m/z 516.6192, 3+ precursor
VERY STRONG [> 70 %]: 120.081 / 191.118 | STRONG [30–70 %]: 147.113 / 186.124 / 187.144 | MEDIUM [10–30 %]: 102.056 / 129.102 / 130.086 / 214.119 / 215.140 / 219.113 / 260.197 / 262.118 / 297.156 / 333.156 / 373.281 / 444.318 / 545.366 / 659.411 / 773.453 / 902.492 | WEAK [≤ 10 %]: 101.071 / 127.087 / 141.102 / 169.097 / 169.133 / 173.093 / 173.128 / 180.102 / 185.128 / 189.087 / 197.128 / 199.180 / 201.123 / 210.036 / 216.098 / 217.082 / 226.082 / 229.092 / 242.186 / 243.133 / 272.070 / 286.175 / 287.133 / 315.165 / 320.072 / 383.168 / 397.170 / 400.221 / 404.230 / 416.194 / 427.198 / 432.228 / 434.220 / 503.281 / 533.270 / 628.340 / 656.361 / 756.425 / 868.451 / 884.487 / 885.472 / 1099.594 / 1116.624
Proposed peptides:
* AFNVTLENNTALLK - 99%
Elemental formula: C69H114N18O22
Error: +0.2 ppm
From protein: Manganese-dependent inorganic pyrophosphatase (ppaC, P37487)
Position in protein: 277-290
Stretches of unproven order: A1-F2
Peak annotations: 102.056 immonium E; 120.081 immonium F; 129.102 y1-H2O; 130.086 y1-NH3; 147.113 y1; 173.093 int TA; 173.128 int VT-CO; 185.128 int AL; 186.124 int NV-CO; 187.144 y3^2; 191.118 a2; 197.128 int TL-H2O; 201.123 int VT; 214.119 int NV; 215.140 int TL; 216.098 int NT; 219.113 b2; 229.092 int NN; 242.186 y2-H2O; 243.133 int LE; 260.197 y2; 262.118 int FN; 286.175 int TAL; 287.133 int NTA; 297.156 int NVT-H2O; 315.165 int NVT; 333.156 b3; 373.281 y3; 400.221 int NTAL; 404.230 a4; 432.228 b4; 444.318 y4; 533.270 b5; 545.366 y5; 628.340 b6-H2O; 659.411 y6; 756.425 y7-NH3; 773.453 y7; 884.487 y8-H2O; 885.472 y8-NH3; 902.492 y8; 1099.594 y10-NH3; 1116.624 y10

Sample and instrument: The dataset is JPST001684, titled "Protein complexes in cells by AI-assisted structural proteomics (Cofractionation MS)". The sample is from Bacillus subtilis subsp. subtilis str. 168. Proteins were subjected to digestion with trypsin. MS used: Q Exactive.